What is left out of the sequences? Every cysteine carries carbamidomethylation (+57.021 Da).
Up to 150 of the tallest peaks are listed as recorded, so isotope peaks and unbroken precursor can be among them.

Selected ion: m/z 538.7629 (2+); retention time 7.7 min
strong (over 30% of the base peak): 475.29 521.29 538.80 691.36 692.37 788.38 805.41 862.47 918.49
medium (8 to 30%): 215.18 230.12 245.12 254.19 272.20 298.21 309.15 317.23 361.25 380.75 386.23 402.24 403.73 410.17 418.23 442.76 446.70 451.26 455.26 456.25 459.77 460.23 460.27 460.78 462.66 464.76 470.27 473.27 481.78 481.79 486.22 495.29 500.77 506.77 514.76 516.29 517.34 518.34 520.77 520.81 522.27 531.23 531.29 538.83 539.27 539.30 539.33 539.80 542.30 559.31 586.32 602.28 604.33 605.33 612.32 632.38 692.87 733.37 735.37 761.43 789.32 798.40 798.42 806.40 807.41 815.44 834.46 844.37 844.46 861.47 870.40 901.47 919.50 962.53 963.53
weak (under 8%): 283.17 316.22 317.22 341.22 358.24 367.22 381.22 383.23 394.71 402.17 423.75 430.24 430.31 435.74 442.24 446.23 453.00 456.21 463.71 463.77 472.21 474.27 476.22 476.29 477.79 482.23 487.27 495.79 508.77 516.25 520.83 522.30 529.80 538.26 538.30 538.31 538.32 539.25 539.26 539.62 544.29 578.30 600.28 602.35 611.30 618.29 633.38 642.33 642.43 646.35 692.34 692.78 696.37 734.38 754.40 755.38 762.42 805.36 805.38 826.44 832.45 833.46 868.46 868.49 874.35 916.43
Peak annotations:
m/z 361.25: y3 +VDK
m/z 475.29: y4 +N
m/z 604.33: y5 +E
m/z 691.36: y6 +S
m/z 805.41: y7 +N
m/z 918.49: y8 +L
m/z 272.20: b3 +SAL
m/z 386.23: b4 +N
m/z 473.27: b5 +S
m/z 602.28: b6 +E
m/z 815.44: b8 +NV
m/z 245.12: y2-NH3
m/z 586.32: y5-H2O
m/z 788.38: y7-NH3
m/z 901.47: y8-NH3
m/z 254.19: b3-H2O
m/z 455.26: b5-H2O
m/z 798.42: b8-NH3
m/z 358.24: a4
m/z 476.22: y4 iso1
m/z 605.33: y5 iso1
m/z 692.34: y6 iso1
m/z 789.32: y7-NH3 iso1
m/z 806.40: y7 iso1
m/z 919.50: y8 iso1
Putative peptide: SALNSENVDK, secure, 99%
Modifications: none
Share of listed intensity explained: 29%
Bonds covered: 7 of 9
Taxon: Saccharomyces cerevisiae
Peptide ends: one end was not made by the enzyme
Stretches of unproven order: S1-A2, D9-K10

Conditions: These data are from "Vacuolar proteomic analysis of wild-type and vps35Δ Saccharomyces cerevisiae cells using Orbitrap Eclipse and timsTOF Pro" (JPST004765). The sample analysed here came from Saccharomyces cerevisiae. Vacuoles isolated from stationary-phase yeast cells; label-free LC-MS/MS acquired on Orbitrap Eclipse and timsTOF Pro for cross-validation. Experimental condition: strain: BY4741; material: isolated vacuoles; genotype: wild type; time: stationary phase. Digestion protease: trypsin. Fragment tolerance: 0.5 m/z.